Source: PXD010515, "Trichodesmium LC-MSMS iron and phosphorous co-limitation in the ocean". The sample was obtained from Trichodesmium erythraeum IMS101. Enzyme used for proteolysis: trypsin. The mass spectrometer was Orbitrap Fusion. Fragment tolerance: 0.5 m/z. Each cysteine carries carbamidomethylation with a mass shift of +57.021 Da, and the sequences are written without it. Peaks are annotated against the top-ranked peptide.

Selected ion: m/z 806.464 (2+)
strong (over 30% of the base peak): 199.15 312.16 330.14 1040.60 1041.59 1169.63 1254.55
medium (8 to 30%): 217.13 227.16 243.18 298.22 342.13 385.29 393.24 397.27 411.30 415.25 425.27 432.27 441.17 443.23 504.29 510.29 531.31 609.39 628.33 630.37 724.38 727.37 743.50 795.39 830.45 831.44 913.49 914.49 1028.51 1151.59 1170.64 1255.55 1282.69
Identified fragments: 199.15 = b2-H2O | 217.13 = b2 | 312.16 = b3-H2O | 330.14 = b3 | 415.25 = a4 or y4-NH3 | 425.27 = b4-H2O | 432.27 = y4 | 443.23 = b4 | 531.31 = y5 | 630.37 = y6 | 743.50 = y7 | 830.45 = y8 | 831.44 = y8 M+1 | 1040.60 = y10 | 1041.59 = y10 M+1 | 1151.59 = y11-H2O | 1169.63 = y11 | 1170.64 = y11 M+1 | 1282.69 = y12
Possible peptides: {"ESLIEPLSIVVDAVK": "99%"}
Mods: none; Formula: C73H126N16O24; Calculated monoisotopic mass: 1610.9131 Da; Precursor neutral mass: 1610.913 Da